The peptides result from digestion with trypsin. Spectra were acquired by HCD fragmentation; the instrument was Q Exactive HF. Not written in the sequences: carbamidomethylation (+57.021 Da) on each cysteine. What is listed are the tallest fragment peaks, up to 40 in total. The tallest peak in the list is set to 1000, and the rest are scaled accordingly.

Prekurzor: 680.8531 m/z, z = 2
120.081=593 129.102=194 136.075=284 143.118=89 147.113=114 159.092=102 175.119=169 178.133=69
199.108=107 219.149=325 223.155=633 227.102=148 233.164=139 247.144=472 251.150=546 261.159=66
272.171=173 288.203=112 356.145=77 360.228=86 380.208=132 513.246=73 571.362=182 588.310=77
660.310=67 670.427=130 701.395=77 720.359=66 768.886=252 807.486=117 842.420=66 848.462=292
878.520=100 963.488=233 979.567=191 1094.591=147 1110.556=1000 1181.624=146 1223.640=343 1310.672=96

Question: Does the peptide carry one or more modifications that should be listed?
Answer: Negative.

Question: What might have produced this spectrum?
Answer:
1) HLFDFINGELR - near certain

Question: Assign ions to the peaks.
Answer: 120.081 = F immonium, 175.119 = y1, 223.155 = a2, 233.164 = internal LF-CO, 251.150 = b2, 261.159 = internal LF, 288.203 = y2, 380.208 = b3-H2O, 513.246 = b4, 588.310 = y5, 660.310 = b5, 701.395 = y6, 848.462 = y7, 963.488 = y8, 1110.556 = y9, 1223.640 = y10

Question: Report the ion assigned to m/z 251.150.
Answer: What appears at m/z 251.150 is b2, namely the first 2 residues (HL), charge 1+.